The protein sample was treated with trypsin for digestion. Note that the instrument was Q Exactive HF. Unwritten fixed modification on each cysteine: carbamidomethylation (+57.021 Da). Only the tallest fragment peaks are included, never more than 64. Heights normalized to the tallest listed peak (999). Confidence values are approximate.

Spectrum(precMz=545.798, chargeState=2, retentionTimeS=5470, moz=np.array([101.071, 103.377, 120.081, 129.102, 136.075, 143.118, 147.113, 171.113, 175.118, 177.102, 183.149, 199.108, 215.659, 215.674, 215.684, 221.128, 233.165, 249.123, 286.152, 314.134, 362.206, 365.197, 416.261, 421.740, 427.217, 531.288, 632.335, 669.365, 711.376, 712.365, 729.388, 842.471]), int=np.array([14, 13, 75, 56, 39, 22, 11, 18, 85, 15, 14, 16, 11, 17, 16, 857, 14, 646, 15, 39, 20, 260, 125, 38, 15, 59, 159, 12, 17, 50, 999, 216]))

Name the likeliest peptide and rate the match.
- TFLPTDLQR, 0.99

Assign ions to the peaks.
175.118: y1; 416.261: y3; 531.288: y4; 632.335: y5; 729.388: y6; 365.197: y6++; 842.471: y7; 421.740: y7++; 249.123: b2; 362.206: b3; 286.152: y2-NH3; 711.376: y6-H2O; 712.365: y6-NH3; 221.128: a2; 171.113: PT-CO internal; 199.108: PT internal; 314.134: PTD internal; 427.217: LPTD internal; 101.071: immonium Q; 120.081: immonium F

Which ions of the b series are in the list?
b2 and b3.

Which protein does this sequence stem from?
Frizzled-4 (Fzd4, A0A2B4SXW0), residues 435 to 443.

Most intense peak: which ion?
At m/z 729.388: y6, corresponding to the last 6 residues (PTDLQR), charge 1+.